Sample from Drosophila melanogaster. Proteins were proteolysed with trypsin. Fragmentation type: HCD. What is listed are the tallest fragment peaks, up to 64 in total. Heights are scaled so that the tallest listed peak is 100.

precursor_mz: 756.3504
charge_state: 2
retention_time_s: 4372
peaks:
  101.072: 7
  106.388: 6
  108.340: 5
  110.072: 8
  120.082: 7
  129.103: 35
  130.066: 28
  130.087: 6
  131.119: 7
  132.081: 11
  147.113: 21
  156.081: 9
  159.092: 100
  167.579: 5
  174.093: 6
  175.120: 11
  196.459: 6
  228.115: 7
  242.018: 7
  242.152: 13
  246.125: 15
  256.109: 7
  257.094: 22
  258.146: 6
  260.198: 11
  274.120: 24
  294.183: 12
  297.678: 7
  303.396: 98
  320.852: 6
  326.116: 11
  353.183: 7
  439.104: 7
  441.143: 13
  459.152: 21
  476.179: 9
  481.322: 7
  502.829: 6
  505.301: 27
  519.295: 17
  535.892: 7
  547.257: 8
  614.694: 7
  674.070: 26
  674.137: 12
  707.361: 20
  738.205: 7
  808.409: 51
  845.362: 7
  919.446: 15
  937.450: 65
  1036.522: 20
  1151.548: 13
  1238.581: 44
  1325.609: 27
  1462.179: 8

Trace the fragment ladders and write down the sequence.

The precursor at m/z 756.3504, charge 2+, has a neutral mass of 1510.686 Da.

The y series is read from the C-terminus and starts from water plus a proton (19.018):
y1 147.113: +128.095 = K
y2 260.198: +113.085 = L/I
y? 505.301: +245.103 = maybe M + N; order not shown
y? 707.361: +202.060 = maybe A + M, or D + S; order not shown
y? 808.409: +101.048 = T
y? 937.450: +129.041 = E
y? 1036.522: +99.072 = V
y? 1151.548: +115.026 = D
y? 1238.581: +87.033 = S
y? 1325.609: +87.028 = S
MH+ - last y ion: 186.08 = W

b series, read from the N-terminus, beginning at a proton (1.007):
b2 274.120: +273.113 = maybe C(+57.02) + L/I, or S + W; order not shown
b4 476.179: +202.059 = maybe A + M, or D + S; order not shown

From these steps alone: WSSDVET[202.060][245.103]LK. Mass does not tell L from I, so L stands for either.

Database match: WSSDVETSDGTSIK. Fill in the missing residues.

202.060 = SD (calculated 202.059)
245.103 = GTS (calculated 245.101)
The whole peptide comes to 1510.679 Da, against 1510.686 measured.

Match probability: 0.99
Fragment annotation: 129.103 = y1-H2O, 130.087 = y1-NH3, 147.113 = y1, 159.092 = Imm-W, 246.125 = a2, 256.109 = b2-H2O, 260.198 = y2, 274.120 = b2, 476.179 = b4, 505.301 = y5, 707.361 = y7, 808.409 = y8, 919.446 = y9-H2O, 937.450 = y9, 1036.522 = y10, 1151.548 = y11, 1238.581 = y12, 1325.609 = y13